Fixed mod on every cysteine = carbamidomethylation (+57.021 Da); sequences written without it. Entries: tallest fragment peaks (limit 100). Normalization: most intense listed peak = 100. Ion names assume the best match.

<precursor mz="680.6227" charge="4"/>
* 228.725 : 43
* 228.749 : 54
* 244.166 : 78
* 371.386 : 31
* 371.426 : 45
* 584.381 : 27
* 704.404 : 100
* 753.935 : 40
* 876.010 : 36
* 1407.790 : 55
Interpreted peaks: y2 244.166, y12^2 704.404, y13^2 753.935, y12 1407.790
Sequences that fit:
* ASDPNTLTVAATAVPHAEVLEFIKPK: low, 60%
Observed mass: 2718.462 Da

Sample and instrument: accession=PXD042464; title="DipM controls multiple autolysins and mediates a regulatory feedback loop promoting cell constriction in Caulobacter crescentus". The biological source of the sample is Caulobacter vibrioides. The proteins underwent trypsin digestion. Spectra from Q Exactive Plus, fragmentation method HCD.